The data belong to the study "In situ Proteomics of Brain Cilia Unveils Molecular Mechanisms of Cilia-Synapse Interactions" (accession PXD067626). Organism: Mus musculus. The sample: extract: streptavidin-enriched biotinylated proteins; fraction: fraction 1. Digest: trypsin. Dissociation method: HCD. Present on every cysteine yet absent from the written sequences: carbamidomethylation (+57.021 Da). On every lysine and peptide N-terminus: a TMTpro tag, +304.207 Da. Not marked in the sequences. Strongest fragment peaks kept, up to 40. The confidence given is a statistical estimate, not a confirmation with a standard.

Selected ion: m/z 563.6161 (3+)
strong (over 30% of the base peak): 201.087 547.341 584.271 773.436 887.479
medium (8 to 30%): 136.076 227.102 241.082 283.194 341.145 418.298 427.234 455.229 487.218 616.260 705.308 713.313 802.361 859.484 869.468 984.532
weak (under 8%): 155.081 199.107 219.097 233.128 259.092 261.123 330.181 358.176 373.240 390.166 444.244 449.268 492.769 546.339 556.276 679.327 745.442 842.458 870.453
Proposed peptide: LEPENPPPYEEA
Assignment confidence: confident
Other possibilities: none in contention
Modifications: only the fixed ones; Calculated mass: 1687.8266 Da; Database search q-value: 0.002; Source protein: Reticulon-4 (Rtn4, Q99P72); Protein positions: 630-641; Organism: Mus musculus; Precursor neutral mass: 1687.826 Da; Order not shown by the fragments: P3-E4, P7-E10, E11-A12
Labelled peaks: 136.076 (imm. Y) | 199.107 (int EP-CO) | 201.087 (y2-H2O+) | 219.097 (y2+) | 227.102 (int EP) | 233.128 (int PY-CO) | 241.082 (int EE-H2O) | 259.092 (int EE) | 261.123 (int PY) | 341.145 (int PEN) | 358.176 (int PPY) | 390.166 (int PYE) | 418.298 (b1+) | 455.229 (int PPPY) | 487.218 (int PPYE) | 547.341 (b2+) | 584.271 (int PPPYE) | 616.260 (int PPYEE) | 705.308 (y6+) | 713.313 (int PPPYEE) | 745.442 (a4+) | 773.436 (b4+) | 802.361 (y7+) | 859.484 (a5+) | 869.468 (b5-H2O+) | 870.453 (b5-NH3+) | 887.479 (b5+) | 984.532 (b6+)